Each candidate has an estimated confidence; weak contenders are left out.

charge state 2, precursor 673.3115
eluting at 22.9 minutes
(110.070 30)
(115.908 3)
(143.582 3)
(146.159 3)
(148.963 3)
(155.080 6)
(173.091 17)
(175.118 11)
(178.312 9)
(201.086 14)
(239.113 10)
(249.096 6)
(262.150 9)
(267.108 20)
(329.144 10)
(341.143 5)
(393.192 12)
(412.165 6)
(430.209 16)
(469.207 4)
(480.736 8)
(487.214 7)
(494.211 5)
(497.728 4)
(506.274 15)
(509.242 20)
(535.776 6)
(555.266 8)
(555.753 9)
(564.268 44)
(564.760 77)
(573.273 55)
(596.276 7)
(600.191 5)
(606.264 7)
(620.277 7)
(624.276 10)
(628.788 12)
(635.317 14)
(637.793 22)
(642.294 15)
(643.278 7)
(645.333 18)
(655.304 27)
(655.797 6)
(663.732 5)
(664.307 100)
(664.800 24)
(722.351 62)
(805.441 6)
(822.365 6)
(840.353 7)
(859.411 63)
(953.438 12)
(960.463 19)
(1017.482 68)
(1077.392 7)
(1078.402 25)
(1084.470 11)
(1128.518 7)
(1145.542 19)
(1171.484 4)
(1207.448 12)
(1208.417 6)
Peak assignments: y1 (175.118); y2 (262.150); y3 (393.192); y4 (506.274); y5 (635.317); y6 (722.351); y7 (859.411); y7(2+) (430.209); y8 (960.463); y8(2+) (480.736); y9 (1017.482); y9(2+) (509.242); y10 (1145.542); y10(2+) (573.273); y11(2+) (637.793); b2 (201.086); b3 (329.144); b5 (487.214); b6 (624.276); b8 (840.353); b9 (953.438); b10 (1084.470); b11 (1171.484); y10-NH3 (1128.518); y10-H2O(2+) (564.268); y10-NH3(2+) (564.760); y11-H2O(2+) (628.788); b5-H2O (469.207); b6-H2O (606.264); b8-NH3(2+) (412.165); a2 (173.091); a6 (596.276); prec-H2O(2+) (664.307); prec-NH3(2+) (664.800); internal TH (239.113); imm(H) (110.070)
Peptide: AEQGTHSELMSR - secure
Modified residues: none | Chemical formula: C53H88N18O21S | Monoisotopic mass: 1344.6092 Da | Error: -0.6 ppm | Share of listed intensity explained: 78% | Bond coverage: 11 of 11 | Observed mass: 1344.608 Da

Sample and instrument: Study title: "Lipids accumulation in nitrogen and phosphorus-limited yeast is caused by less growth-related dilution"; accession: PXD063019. Species listed for the study: Yarrowia lipolytica and Rhodotorula toruloides. Recorded for this sample: strain: IFO0880; material: cells; method: label-free data-dependent acquisition, Orbitrap Fusion Lumos. Peptides were produced with trypsin as the protease. The peptide ions were fragmented by HCD.